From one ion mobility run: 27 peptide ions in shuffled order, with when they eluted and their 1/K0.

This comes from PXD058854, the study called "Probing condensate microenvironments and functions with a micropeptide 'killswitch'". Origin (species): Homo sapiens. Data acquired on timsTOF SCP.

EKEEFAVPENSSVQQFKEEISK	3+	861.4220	37.2	1.064
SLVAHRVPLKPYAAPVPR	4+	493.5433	26.8	0.872
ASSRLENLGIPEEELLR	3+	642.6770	42.1	0.861
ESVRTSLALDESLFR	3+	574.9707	41.8	0.814
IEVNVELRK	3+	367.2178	25.2	0.695
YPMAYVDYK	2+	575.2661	29.8	0.903
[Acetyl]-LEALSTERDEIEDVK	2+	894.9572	39.4	1.110
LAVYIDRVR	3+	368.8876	27.4	0.736
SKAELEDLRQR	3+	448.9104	15.2	0.761
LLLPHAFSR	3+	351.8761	33.7	0.746
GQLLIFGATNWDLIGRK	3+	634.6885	54.3	0.892
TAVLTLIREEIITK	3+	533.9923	48.2	0.791
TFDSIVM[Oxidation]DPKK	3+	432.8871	23.3	0.725
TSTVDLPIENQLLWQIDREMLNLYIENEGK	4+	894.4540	63.4	1.077
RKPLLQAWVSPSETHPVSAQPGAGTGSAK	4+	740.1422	30.3	1.006
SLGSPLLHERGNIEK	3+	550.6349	24.3	0.808
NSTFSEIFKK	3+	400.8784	30.8	0.696
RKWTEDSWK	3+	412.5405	16.9	0.747
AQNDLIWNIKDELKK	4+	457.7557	39.0	0.732
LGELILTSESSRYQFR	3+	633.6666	39.6	0.909
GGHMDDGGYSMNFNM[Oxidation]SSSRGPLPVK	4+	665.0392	36.5	0.936
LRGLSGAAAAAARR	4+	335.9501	12.7	0.663
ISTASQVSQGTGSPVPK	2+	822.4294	20.6	1.084
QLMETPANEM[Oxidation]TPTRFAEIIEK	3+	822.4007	41.0	0.982
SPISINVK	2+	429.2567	26.3	0.776
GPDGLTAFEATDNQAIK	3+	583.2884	36.1	0.856
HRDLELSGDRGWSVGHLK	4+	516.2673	26.8	0.810